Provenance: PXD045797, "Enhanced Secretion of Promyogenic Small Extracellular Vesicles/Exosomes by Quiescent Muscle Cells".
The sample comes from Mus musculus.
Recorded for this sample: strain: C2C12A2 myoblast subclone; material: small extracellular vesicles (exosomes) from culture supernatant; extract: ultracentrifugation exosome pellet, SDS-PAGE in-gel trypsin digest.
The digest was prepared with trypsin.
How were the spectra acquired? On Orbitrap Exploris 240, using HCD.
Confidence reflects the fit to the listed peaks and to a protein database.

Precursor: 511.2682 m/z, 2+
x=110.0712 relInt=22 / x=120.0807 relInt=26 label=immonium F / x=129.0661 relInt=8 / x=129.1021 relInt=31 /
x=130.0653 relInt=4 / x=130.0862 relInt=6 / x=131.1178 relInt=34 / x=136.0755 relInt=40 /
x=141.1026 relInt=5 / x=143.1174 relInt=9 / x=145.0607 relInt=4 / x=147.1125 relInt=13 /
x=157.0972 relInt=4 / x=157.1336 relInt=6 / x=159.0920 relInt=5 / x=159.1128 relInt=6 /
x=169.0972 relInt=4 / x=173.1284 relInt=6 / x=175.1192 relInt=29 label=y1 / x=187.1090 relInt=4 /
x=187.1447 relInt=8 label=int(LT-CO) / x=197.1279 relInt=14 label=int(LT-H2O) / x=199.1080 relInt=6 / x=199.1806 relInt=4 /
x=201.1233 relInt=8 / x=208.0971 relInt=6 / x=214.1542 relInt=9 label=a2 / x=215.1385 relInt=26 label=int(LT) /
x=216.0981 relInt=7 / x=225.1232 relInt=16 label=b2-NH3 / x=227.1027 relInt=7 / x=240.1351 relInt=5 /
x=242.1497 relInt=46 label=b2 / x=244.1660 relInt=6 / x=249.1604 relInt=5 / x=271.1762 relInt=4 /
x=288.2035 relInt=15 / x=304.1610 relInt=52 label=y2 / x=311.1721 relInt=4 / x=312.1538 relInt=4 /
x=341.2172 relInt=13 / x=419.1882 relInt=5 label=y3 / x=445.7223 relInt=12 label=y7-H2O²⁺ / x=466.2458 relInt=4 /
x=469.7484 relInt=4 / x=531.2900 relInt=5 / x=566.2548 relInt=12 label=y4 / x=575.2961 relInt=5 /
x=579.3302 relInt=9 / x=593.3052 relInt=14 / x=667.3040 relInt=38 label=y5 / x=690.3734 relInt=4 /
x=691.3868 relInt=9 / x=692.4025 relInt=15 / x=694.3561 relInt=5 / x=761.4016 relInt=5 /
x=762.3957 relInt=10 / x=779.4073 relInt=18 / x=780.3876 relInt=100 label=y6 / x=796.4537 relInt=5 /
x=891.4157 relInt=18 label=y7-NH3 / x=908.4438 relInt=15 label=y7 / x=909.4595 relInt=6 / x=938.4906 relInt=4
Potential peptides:
  IQLTFDER: 99%
Modifications: none; Precursor error: -2.1 ppm; Matched intensity: 50%; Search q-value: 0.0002; From protein: Platelet-derived growth factor C (Pdgfc, Q8CI19); Protein positions: 86-93; Organism: Mus musculus; Precursor neutral mass: 1020.522 Da; Stretches of unproven order: none